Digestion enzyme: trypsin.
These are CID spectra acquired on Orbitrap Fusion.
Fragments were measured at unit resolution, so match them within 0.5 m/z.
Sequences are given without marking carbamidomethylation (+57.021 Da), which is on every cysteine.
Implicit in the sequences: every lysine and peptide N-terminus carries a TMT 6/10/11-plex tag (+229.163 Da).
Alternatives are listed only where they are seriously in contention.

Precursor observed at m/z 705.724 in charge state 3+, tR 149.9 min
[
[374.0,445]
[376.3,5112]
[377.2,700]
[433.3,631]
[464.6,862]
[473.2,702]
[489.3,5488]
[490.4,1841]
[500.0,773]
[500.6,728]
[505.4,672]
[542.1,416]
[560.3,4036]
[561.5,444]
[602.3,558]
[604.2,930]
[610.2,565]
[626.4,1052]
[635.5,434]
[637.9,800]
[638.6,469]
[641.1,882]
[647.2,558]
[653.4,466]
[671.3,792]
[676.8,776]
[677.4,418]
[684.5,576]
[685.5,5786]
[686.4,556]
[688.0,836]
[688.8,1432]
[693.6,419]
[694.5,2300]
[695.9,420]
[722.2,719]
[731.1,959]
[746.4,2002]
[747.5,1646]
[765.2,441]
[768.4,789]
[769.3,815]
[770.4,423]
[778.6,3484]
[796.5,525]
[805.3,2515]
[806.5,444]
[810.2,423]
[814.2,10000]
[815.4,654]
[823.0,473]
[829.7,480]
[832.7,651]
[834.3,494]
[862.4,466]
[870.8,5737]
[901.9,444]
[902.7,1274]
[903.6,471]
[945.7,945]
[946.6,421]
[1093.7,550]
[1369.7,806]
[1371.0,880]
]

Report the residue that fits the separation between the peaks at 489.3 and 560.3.
The step is 71.0; alanine (A) has residue mass 71.0 and matches it.

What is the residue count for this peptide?
The peptide has 14 residues.

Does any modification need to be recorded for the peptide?
None to report.

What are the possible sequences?
  GEVDTTIFNYWALK (0.99)

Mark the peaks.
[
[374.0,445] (?)
[376.3,5112] (y1)
[377.2,700] (y1 isotope)
[433.3,631] (?)
[464.6,862] (b7-18^2 or b7-17^2)
[473.2,702] (b7^2)
[489.3,5488] (y2)
[490.4,1841] (y2 isotope)
[500.0,773] (?)
[500.6,728] (?)
[505.4,672] (?)
[542.1,416] (?)
[560.3,4036] (y3)
[561.5,444] (?)
[602.3,558] (?)
[604.2,930] (b9^2)
[610.2,565] (?)
[626.4,1052] (?)
[635.5,434] (?)
[637.9,800] (?)
[638.6,469] (?)
[641.1,882] (?)
[647.2,558] (?)
[653.4,466] (?)
[671.3,792] (?)
[676.8,776] (?)
[677.4,418] (?)
[684.5,576] (?)
[685.5,5786] (b10^2)
[686.4,556] (?)
[688.0,836] (?)
[688.8,1432] (?)
[693.6,419] (?)
[694.5,2300] (?)
[695.9,420] (?)
[722.2,719] (?)
[731.1,959] (b5)
[746.4,2002] (y4)
[747.5,1646] (?)
[765.2,441] (?)
[768.4,789] (?)
[769.3,815] (b11-18^2)
[770.4,423] (?)
[778.6,3484] (b11^2)
[796.5,525] (?)
[805.3,2515] (b12-18^2 or b12-17^2)
[806.5,444] (?)
[810.2,423] (?)
[814.2,10000] (b12^2)
[815.4,654] (?)
[823.0,473] (?)
[829.7,480] (?)
[832.7,651] (?)
[834.3,494] (?)
[862.4,466] (?)
[870.8,5737] (b13^2)
[901.9,444] (?)
[902.7,1274] (?)
[903.6,471] (?)
[945.7,945] (b7)
[946.6,421] (b7 isotope)
[1093.7,550] (?)
[1369.7,806] (b10)
[1371.0,880] (?)
]

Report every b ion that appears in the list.
b5, b7, b9, b10, b11, b12 and b13.

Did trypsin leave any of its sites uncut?
It has none.

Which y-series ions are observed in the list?
y1, y2, y3 and y4.